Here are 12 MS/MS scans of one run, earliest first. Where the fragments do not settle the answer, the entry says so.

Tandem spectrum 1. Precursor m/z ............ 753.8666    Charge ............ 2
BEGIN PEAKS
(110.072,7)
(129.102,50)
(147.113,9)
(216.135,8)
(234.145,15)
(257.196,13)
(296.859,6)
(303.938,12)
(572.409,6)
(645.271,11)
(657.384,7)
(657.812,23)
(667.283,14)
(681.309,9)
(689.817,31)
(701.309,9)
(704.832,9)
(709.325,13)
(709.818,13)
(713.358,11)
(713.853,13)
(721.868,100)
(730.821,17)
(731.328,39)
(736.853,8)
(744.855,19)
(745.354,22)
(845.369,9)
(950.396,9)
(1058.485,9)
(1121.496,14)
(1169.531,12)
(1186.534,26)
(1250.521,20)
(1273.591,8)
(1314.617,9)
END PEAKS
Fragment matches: 147.11 = y1 +K, 234.15 = y2 +S, 1121.50 = y9, 1250.52 = y10 +E, 689.82 = y11²⁺ +K, 257.20 = b2 +KK, 1273.59 = b10, 129.10 = y1-H2O, 216.14 = y2-H2O, 1186.53 = y10-CH4SO, 681.31 = y11-NH3²⁺, 721.87 = precursor-CH4SO²⁺, 744.86 = precursor-H2O²⁺, 745.35 = precursor-NH3²⁺
Peptide candidates:
* KKEFEM(ox)SNLQSK, carrying a sodium ion in place of a proton (+21.982 Da) at an undetermined site - 0.40
* something unlisted - 0.60

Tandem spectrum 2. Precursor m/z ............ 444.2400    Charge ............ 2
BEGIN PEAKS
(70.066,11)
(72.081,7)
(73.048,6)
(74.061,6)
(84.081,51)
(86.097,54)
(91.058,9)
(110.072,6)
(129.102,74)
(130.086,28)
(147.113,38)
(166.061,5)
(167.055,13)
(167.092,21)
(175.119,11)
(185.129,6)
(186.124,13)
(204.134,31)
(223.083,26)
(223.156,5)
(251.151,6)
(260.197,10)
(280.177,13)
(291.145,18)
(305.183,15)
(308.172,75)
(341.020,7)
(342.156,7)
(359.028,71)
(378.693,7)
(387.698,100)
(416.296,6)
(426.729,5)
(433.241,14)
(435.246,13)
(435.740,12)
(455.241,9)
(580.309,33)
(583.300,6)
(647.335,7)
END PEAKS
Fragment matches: 147.11 = y1 +K, 204.13 = y2 +G, 305.18 = y3 +T, 433.24 = y5 +GA, 580.31 = y6 +F, 387.70 = y7²⁺ +H(cam), 308.17 = b2 +IH(cam), 455.24 = b3 +F, 583.30 = b5 +GA, 129.10 = y1-H2O, 130.09 = y1-NH3, 186.12 = y2-H2O, 378.69 = y7-H2O²⁺, 280.18 = a2, 342.16 = internal H(cam)F, 74.06 = imm T, 84.08 = imm K-NH3, 86.10 = imm L/I, 110.07 = imm H
Peptide candidates:
* IH(cam)FGATGK - 0.90
PTMs: carbamidomethylation on H2

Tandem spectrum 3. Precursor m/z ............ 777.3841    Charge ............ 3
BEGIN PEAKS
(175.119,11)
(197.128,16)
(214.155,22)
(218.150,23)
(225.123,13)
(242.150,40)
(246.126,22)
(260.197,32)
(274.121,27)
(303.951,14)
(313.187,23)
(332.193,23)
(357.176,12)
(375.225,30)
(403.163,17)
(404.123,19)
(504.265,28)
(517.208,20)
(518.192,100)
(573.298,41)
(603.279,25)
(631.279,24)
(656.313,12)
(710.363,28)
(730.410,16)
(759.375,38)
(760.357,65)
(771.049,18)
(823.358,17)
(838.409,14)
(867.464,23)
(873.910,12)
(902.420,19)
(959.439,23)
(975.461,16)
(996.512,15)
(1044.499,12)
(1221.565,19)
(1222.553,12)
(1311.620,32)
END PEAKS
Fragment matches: 175.12 = y1 +R, 573.30 = y5, 710.36 = y6 +H, 838.41 = y7 +Q, 975.46 = y8 +H, 873.91 = y16²⁺, 902.42 = y17²⁺ +G, 959.44 = y18²⁺ +N, 1044.50 = y20²⁺ +AV, 242.15 = b2 +QL, 313.19 = b3 +A, 225.12 = b2-NH3, 214.16 = a2, 771.05 = precursor-H2O³⁺
Peptide candidates:
* QLAVNGPQSGSDVTHQHPETAR at M+1 - 0.90
PTMs: none | Protein: Beta-taxilin (Txlnb, Q8VBT1)

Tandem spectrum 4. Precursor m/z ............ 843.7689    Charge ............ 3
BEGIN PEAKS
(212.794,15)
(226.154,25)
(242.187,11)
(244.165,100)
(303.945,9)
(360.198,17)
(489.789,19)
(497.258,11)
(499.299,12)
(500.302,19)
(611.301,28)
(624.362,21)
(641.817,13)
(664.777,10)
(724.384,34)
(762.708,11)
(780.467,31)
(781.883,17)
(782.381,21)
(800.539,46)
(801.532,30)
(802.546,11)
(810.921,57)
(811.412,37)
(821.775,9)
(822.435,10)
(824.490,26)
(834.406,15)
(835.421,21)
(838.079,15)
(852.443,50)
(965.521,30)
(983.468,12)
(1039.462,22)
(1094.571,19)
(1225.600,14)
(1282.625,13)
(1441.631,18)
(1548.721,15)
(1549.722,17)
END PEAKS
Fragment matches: 852.44 = y6, 965.52 = y7 +I, 1094.57 = y8 +E, 782.38 = b13²⁺, 835.42 = y6-NH3
Peptide candidates:
* VQRYLEEKGTTEEIC(cam)QIYLR at M+1 - 0.60
* something unlisted - 0.40

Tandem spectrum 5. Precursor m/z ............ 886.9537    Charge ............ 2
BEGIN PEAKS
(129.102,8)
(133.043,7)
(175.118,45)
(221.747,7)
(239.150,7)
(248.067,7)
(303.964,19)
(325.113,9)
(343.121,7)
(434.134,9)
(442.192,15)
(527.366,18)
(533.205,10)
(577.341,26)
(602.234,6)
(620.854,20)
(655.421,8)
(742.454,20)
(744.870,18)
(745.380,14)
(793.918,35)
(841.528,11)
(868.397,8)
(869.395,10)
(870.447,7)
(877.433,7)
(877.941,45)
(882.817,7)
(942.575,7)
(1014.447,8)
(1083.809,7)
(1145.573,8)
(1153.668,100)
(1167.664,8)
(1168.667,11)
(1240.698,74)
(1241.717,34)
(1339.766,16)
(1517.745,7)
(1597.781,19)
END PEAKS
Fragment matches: 175.12 = y1 +R, 527.37 = y4 +PLK(me), 655.42 = y5 +Q, 742.45 = y6 +S, 841.53 = y7 +V, 942.58 = y8 +T, 1153.67 = y10 +PN, 577.34 = y10²⁺, 1240.70 = y11 +S, 620.85 = y11²⁺, 1339.77 = y12 +V, 793.92 = y14²⁺ +SC(cam), 434.13 = b4, 533.21 = b5 +V, 877.94 = precursor-H2O²⁺, 133.04 = imm C(cam)
Peptide candidates:
* ADSC(cam)VSPNTVSQPLK(me)R - 0.85
* something unlisted - 0.15
PTMs: carbamidomethylation on C4 and methylation on K15 | Protein: Nascent polypeptide-associated complex subunit alpha, muscle-specific form (Naca, P70670)

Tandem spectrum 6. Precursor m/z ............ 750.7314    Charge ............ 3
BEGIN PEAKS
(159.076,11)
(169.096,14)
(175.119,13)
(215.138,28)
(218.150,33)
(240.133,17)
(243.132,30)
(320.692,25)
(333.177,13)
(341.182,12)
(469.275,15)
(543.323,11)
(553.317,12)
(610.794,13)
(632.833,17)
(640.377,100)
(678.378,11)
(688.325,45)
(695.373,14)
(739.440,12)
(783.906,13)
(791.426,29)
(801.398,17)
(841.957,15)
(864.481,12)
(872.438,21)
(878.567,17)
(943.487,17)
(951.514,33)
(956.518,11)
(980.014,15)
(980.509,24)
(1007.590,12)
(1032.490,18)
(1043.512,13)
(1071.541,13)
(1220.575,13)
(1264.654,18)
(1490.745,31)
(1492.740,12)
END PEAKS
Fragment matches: 218.15 = y2 +AK, 333.18 = y3 +D, 678.38 = y6 +FVV, 864.48 = y8 +SV, 951.51 = y9 +S, 783.91 = y14²⁺, 243.13 = b2 +IE, 1043.51 = b9, 215.14 = a2
Peptide candidates:
* IEAQNKPFDAK(cam)SSVFVVDAK - 0.40
* something unlisted - 0.60

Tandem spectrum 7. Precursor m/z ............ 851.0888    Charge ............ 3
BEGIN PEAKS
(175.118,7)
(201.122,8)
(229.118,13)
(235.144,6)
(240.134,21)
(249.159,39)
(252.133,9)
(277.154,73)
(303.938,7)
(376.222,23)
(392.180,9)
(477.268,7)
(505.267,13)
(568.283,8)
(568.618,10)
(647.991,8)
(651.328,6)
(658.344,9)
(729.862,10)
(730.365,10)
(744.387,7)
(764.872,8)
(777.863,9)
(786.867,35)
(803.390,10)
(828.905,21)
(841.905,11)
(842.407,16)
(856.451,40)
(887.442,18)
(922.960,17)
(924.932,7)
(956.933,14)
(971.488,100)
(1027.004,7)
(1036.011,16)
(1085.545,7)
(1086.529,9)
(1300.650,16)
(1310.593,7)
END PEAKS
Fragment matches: none made
Peptide candidates: no peptide assigned

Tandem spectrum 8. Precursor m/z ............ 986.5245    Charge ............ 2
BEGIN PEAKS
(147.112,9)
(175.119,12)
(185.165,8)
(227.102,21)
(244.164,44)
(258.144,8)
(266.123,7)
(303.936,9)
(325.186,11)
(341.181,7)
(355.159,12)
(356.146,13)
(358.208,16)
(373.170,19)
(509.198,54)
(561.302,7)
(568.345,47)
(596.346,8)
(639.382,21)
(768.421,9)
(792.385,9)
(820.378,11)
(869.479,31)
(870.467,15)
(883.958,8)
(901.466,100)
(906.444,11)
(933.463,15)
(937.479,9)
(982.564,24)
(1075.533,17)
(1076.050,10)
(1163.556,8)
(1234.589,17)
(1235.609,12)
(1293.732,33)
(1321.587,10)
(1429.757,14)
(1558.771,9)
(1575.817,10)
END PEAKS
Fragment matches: 147.11 = y1 +K, 244.16 = y2 +P, 358.21 = y3 +N, 568.35 = y5 +PL, 639.38 = y6 +A, 768.42 = y7 +E, 869.48 = y8 +T, 982.56 = y9 +L, 1293.73 = y12 +PTL, 1575.82 = y14 +EH(ox), 901.47 = y16²⁺ +PE, 341.18 = y3-NH3, 1429.76 = y13-NH3, 227.10 = internal PE, 325.19 = internal PLN, 356.15 = internal PEE, 509.20 = internal PEEH(ox)
Peptide candidates:
* VAPEEH(ox)PTLLTEAPLNPK - 0.45
* VAP(ox)EEHPTLLTEAPLNPK - 0.25
* something unlisted - 0.30
Same sequence; the site is what is uncertain.

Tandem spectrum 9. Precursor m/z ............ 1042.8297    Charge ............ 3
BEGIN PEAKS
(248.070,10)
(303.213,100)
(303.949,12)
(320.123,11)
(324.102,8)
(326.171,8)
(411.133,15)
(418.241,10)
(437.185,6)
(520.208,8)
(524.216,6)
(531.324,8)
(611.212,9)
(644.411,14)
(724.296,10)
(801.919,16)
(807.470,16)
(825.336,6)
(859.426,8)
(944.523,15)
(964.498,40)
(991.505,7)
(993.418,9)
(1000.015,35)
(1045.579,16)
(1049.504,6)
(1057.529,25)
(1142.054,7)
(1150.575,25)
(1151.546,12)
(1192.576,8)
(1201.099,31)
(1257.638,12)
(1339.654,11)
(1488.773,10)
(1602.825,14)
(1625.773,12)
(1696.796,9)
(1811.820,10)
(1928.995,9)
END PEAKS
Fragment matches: 303.21 = y2 +KR, 418.24 = y3 +D, 531.32 = y4 +I, 644.41 = y5 +I, 807.47 = y6 +Y, 944.52 = y7 +H, 1045.58 = y8 +T, 1488.77 = y13, 1602.83 = y14 +N, 801.92 = y14²⁺, 859.43 = y15²⁺ +D, 964.50 = y17²⁺ +PL, 1000.02 = y18²⁺ +A, 1057.53 = y19²⁺ +D, 1150.58 = y20²⁺ +W, 1201.10 = y21²⁺ +T, 1257.64 = y22²⁺ +L, 611.21 = b5, 724.30 = b6 +L, 825.34 = b7 +T, 991.51 = y18-NH3²⁺, 1142.05 = y20-NH3²⁺, 1192.58 = y21-NH3²⁺, 993.42 = b8-H2O, 248.07 = internal SC(cam), 324.10 = internal C(cam)Y, 326.17 = internal PLD, 411.13 = internal SC(cam)Y, 437.19 = internal C(cam)YL, 524.22 = internal SC(cam)YL
Peptide candidates:
* AESC(cam)YLTWDAPLDNGGSEITHYIIDKR at M+2 - 0.99
PTMs: carbamidomethylation on C4 | Protein: Titin (Ttn, A2ASS6)

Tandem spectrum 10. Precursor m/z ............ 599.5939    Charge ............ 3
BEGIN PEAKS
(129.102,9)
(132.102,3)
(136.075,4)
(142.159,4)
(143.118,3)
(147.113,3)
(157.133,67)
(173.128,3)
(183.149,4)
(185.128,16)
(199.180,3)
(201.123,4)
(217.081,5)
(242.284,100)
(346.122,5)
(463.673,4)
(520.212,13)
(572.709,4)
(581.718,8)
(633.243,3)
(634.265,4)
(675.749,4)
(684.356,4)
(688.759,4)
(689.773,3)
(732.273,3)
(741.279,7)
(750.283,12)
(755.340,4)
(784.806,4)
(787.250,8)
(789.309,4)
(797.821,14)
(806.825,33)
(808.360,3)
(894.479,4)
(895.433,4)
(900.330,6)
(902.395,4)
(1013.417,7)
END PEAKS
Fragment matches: 132.10 = y1 +I, 520.21 = y9²⁺, 634.27 = y11²⁺ +LD, 806.83 = y14²⁺ +SEE, 185.13 = b2 +AI, 201.12 = y2-H2O, 797.82 = y14-H2O²⁺, 157.13 = a2, 217.08 = internal SE, 346.12 = internal SEE
Peptide candidates:
* AISEELDHALNDMTSI plus a calcium ion in place of two protons (+37.947 Da), site not determined - 0.40
* something unlisted - 0.60

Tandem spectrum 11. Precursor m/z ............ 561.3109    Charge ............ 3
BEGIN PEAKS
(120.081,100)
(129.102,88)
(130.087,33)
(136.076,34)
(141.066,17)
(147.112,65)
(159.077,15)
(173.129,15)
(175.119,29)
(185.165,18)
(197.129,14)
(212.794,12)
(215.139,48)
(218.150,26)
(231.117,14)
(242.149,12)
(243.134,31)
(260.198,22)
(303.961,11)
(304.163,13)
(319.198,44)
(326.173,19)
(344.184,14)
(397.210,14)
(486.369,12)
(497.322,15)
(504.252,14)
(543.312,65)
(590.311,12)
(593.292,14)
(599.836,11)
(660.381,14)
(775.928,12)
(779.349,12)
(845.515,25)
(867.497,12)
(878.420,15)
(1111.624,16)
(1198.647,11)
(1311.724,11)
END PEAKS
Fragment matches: 147.11 = y1 +K, 260.20 = y2 +L, 486.37 = y4 +LL, 867.50 = y7 +PFD(na), 1111.62 = y9 +PF, 1198.65 = y10 +S, 599.84 = y10²⁺, 1311.72 = y11 +L, 243.13 = b2 +IE, 129.10 = y1-H2O, 130.09 = y1-NH3, 775.93 = y13-H2O²⁺, 215.14 = a2, 120.08 = imm F
Peptide candidates:
* IEQLSPFPFDLLLK + a sodium ion in place of a proton (+21.982 Da) (site open) - 0.90
Protein: 2-oxoglutarate dehydrogenase complex component E1 (Ogdh, Q60597)

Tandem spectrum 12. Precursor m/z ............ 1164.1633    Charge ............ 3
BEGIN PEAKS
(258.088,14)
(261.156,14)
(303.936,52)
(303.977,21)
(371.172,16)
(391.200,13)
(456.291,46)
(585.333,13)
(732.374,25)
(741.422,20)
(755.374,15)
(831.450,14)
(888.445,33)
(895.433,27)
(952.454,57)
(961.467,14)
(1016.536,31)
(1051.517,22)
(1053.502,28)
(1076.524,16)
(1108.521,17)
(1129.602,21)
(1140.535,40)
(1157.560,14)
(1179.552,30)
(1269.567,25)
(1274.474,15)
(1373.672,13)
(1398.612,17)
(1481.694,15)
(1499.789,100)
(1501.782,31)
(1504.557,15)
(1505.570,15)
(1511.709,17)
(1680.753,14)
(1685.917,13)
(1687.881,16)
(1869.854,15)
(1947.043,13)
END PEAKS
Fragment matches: 456.29 = y4, 585.33 = y5 +E, 732.37 = y6 +M(ox), 895.43 = y7 +Y, 952.45 = y8 +G, 1053.50 = y9 +T, 1140.54 = y10 +S, 1269.57 = y11 +E, 1398.61 = y12 +E, 1511.71 = y13 +L, 1274.47 = b12, 1504.56 = b14 +MV, 1505.57 = b14 iso1
Peptide candidates:
* AGEEVEGDEDENMVYYFLEESTGYM(ox)EPALR at M+2 - 0.90
PTMs: oxidation on M25 | Protein: Ryanodine receptor 1 (Ryr1, E9PZQ0)

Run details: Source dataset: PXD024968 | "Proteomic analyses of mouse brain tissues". Material from Mus musculus was analysed. Peptides were produced with trypsin as the protease. The mass spectrometer used was Q Exactive HF, with HCD as the fragmentation method.